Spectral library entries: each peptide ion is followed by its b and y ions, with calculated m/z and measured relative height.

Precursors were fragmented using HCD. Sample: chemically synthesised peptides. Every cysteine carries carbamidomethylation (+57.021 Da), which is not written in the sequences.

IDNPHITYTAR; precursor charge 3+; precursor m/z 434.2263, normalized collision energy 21
229.118 10 b2
289.140 1 b5 2+
343.161 1 b3
345.682 2 b6 2+
347.204 2 y3
431.233 23 y7 2+
479.759 24 y8 2+
510.267 3 y4
528.261 5 b9 2+
536.780 20 y9 2+
577.273 5 b5
594.294 100 y10 2+
611.315 11 y5
724.399 5 y6
861.458 2 y7

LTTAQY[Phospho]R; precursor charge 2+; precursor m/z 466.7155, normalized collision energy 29
175.119 10 y1
215.139 20 b2
309.126 5 y4 2+
359.650 7 y5 2+
410.173 2 y6 2+
418.149 10 y2
546.207 35 y3
617.244 57 y4
718.292 100 y5
819.340 31 y6

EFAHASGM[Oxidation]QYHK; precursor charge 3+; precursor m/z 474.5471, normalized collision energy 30
147.113 65 y1
277.118 16 b2
284.172 74 y2
361.668 7 y5 2+
390.179 23 y6 2+
433.695 42 y7 2+
469.213 100 y8 2+
485.214 7 b4
537.743 91 y9 2+
573.261 70 y10 2+
575.294 47 y4
638.264 23 b11 2+
646.796 23 y11 2+
700.305 16 b7
779.350 19 y6
866.383 28 y7
937.420 44 y8

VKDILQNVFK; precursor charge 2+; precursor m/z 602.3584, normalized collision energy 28
147.113 10 y1
228.171 32 b2
294.181 16 y2
343.198 19 b3
393.250 3 y3
406.237 2 b7 2+
455.771 1 b8 2+
456.282 10 b4
507.293 10 y4
552.824 73 y9 2+
569.366 6 b5
635.351 18 y5
697.424 3 b6
748.435 32 y6
811.467 3 b7
861.519 19 y7
910.536 6 b8
976.546 100 y8
1057.604 4 b9
1104.641 3 y9

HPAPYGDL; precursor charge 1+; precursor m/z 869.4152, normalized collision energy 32
235.119 60 b2
247.129 3 y2
304.150 2 y3
306.156 34 b3
403.209 3 b4
467.214 11 y4
564.266 100 y5
623.294 3 b6
635.304 51 y6
732.356 25 y7
738.321 13 b7

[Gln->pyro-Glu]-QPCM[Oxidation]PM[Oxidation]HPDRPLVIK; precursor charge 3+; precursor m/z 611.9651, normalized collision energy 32
147.113 40 y1
209.092 24 b2
260.197 19 y2
359.265 2 y3
363.255 3 y6 2+
369.123 100 b3
469.295 17 y8 2+
516.158 8 b4
537.825 23 y9 2+
611.342 9 y10 2+
633.247 3 b10 2+
659.869 88 y11 2+
733.386 8 y12 2+
738.315 9 b12 2+
787.849 16 b13 2+
813.402 14 y13 2+
844.391 7 b14 2+
861.928 48 y14 2+
937.583 23 y8
1074.642 4 y9

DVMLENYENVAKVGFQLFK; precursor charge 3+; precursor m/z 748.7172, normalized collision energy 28
147.113 4 y1
215.103 50 b2
294.181 7 y2
346.143 40 b3
407.265 3 y3
459.227 8 b4
483.792 2 y8 2+
519.311 3 y9 2+
535.324 2 y4
588.270 3 b5
625.866 5 y11 2+
682.392 3 y5
690.388 10 y12 2+
739.414 18 y6
771.919 15 y13 2+
828.941 45 y14 2+
838.482 11 y7
893.462 100 y15 2+
950.004 77 y16 2+
966.577 6 y8
1015.524 63 y17 2+
1037.614 14 y9
1136.683 3 y10
1250.726 5 y11
1379.768 4 y12

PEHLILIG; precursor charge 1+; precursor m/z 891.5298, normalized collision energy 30
227.103 2 b2
364.162 57 b3
477.246 100 b4
590.330 86 b5
665.434 5 y6
703.414 90 b6
816.498 21 b7

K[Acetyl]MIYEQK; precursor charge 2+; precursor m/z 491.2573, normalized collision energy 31
147.113 19 y1
275.171 34 y2
302.153 61 b2
404.214 19 y3
406.205 9 y6 2+
415.237 34 b3
567.277 63 y4
578.301 5 b4
680.361 100 y5
707.343 4 b5
811.402 50 y6